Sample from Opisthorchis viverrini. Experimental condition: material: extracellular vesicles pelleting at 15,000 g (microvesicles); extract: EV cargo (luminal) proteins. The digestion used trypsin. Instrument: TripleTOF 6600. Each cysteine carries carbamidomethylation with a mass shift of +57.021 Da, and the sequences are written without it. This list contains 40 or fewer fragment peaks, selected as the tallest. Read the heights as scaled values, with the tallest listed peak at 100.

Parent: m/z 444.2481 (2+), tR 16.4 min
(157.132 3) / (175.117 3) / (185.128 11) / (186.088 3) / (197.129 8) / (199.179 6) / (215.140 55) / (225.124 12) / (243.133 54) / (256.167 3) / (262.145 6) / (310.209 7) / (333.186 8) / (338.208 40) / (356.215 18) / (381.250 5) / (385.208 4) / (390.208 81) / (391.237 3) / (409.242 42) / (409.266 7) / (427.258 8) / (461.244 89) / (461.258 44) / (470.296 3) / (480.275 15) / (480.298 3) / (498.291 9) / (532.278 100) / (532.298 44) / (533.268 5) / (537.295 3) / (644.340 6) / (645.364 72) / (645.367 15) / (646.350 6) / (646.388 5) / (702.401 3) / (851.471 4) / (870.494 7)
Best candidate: ELLAAGASR (0.99)
Monoisotopic mass: 886.4872 Da; Explained intensity: 71%; Cleavages seen: 7 of 8; From protein: Annexin (T265_08894, A0A074ZC71); Residues: 249-257; Taxon: Opisthorchis viverrini; Residues the ladder does not order: E1-L2
Fragment ions: internal LA-CO at 157.132, y1 at 175.117, internal LA at 185.128, a2 at 215.140, b2-H2O at 225.124, b2 at 243.133, internal LAA at 256.167, y2 at 262.145, y3 at 333.186, b3-H2O at 338.208, b3 at 356.215, y4 at 390.208, b4-H2O at 409.242, b4 at 427.258, y5 at 461.244, a5 at 470.296, b5-H2O at 480.275, b5 at 498.291, y6 at 532.278, b6-H2O at 537.295, y7 at 645.367